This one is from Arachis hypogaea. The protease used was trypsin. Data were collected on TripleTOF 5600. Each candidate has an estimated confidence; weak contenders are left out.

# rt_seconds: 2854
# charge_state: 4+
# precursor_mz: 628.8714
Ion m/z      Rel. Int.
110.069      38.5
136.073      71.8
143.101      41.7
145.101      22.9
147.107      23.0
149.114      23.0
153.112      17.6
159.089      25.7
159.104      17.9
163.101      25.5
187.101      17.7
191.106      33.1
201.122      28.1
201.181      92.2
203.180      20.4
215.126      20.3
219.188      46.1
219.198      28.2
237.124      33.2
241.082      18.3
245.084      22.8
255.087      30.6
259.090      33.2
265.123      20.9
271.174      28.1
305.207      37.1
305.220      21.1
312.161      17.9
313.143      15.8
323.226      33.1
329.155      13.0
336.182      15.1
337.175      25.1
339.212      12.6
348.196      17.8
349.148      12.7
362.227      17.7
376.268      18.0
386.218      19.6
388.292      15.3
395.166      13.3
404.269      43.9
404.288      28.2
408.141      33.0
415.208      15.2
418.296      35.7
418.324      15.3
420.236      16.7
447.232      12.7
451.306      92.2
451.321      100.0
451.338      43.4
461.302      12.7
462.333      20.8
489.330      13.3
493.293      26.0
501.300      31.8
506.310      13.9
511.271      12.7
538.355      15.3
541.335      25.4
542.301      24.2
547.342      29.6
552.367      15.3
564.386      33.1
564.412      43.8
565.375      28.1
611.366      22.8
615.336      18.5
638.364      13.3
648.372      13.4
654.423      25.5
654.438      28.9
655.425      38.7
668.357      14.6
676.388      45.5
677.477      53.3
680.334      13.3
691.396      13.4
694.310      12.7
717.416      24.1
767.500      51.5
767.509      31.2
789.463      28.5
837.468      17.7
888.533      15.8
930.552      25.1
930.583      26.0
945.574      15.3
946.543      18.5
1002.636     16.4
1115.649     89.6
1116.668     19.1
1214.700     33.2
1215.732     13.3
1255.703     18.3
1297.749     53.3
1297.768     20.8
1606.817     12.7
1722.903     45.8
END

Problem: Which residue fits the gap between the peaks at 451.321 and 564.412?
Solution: Gap of 113.091 observed, consistent with residue mass 113.084 for leucine or isoleucine (L/I).

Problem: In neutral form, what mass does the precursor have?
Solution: 2511.456 Da; that is (m/z − 1.00728) times 4.

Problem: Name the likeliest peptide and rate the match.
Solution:
1) [+304.2054]-VHLIYANVTYEDILLK[+304.2054] - very strong, 99%

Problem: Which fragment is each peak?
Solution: 110.069 -> immonium H | 136.073 -> immonium Y | 271.174 -> b2^2 | 349.148 -> int. YAN | 404.288 -> b1 | 408.141 -> int. YED | 451.321 -> y1 | 501.300 -> b6^2 | 541.335 -> b2 | 564.412 -> y2 | 654.423 -> b3 | 677.477 -> y3 | 767.509 -> b4 | 930.583 -> b5 | 1115.649 -> b7 | 1214.700 -> b8 | 1297.749 -> b9-H2O | 1722.903 -> b12